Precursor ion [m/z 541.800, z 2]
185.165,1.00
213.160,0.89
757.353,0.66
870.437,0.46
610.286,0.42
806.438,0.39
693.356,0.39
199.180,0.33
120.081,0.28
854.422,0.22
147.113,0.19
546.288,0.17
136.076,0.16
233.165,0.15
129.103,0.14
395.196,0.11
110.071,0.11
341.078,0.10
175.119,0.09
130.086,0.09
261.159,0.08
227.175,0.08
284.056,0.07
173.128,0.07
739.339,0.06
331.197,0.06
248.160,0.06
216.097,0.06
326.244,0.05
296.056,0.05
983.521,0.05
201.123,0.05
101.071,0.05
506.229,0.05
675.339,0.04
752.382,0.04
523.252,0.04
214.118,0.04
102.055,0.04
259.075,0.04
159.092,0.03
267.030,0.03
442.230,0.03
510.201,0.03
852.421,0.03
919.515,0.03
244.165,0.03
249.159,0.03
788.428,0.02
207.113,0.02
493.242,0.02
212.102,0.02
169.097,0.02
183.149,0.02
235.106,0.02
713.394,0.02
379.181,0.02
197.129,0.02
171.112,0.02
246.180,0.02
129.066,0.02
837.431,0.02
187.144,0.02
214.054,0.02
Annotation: 101.07 = imm Q; 120.08 = imm F; 129.10 = y(1)-H2O; 130.09 = y(1)-NH3; 147.11 = y(1); 185.17 = a(2); 199.18 = int. LI-CO; 207.11 = int. FS-CO; 213.16 = b(2); 216.10 = int. SQ; 227.18 = int. LI; 233.17 = int. IF-CO; 235.11 = int. FS; 248.16 = y(2); 261.16 = int. IF; 326.24 = b(3); 331.20 = y(3)-CH4SO; 379.18 = y(6)^2; 395.20 = y(3); 506.23 = y(4)-NH3; 510.20 = int. FSQM[Oxidation]; 523.25 = y(4); 546.29 = y(5)-CH4SO; 610.29 = y(5); 693.36 = y(6)-CH4SO; 739.34 = y(6)-H2O; 757.35 = y(6); 806.44 = y(7)-CH4SO; 852.42 = y(7)-H2O; 870.44 = y(7); 983.52 = y(8)
Sequence: VLIFSQM[Oxidation]TK
Assignment confidence: 99%
PTMs: oxidation on M7; Elemental formula: C49H83N11O14S; Monoisotopic mass: 1081.5842 Da; Matched intensity: 81%

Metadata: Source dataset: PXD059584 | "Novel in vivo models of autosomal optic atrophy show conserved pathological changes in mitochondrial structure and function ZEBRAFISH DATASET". The sample analysed here came from Danio rerio. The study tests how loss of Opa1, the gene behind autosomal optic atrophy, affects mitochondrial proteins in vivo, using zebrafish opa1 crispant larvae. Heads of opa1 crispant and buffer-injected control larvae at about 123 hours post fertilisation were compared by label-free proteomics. Sample conditions: material: larval heads. Protease: trypsin. Instrument = Q Exactive. Fragment m/z values are singly charged equivalents where a charge could be assigned, and as recorded otherwise.